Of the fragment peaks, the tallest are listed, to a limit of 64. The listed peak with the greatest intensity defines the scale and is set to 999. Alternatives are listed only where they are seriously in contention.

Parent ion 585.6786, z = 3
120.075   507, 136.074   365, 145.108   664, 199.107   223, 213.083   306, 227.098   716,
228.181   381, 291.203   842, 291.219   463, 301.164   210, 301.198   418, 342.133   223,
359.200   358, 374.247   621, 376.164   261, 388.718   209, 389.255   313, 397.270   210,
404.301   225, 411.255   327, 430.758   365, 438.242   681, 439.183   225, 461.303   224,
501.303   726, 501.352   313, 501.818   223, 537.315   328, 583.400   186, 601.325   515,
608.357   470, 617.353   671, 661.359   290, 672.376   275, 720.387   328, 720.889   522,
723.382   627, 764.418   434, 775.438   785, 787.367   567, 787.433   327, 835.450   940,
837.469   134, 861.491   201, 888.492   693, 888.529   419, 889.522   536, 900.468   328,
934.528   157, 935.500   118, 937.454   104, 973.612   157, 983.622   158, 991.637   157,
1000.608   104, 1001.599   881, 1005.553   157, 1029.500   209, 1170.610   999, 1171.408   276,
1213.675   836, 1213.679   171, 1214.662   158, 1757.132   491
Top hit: (+144.10)-K(+144.10)YLGAVAFNNITR
Probability: 90%
PTMs: an iTRAQ 4-plex tag on the N-terminus and an iTRAQ 4-plex tag on K1; Calculated monoisotopic mass: 1754.0083 Da; Share of listed intensity explained: 16%; Bonds covered: 6 of 12; Measured neutral mass: 1754.014 Da; Order not shown by the fragments: K1-G4, I11-R13
Fragment assignments:
y7	835.45
y5	617.35
y6	764.42
Y immonium	136.07
b5^2	411.26
y3	389.26
y12-17^2	661.36
y8	934.53
b7-18	973.61
b7	991.64
y9	1005.55

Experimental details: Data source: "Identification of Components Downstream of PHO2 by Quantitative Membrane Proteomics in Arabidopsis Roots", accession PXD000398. This sample is of Arabidopsis thaliana origin. Experimental condition: material: root; fraction: SCX fraction 48. Digestion enzyme: trypsin. Tandem mass spectra were obtained on TripleTOF 5600.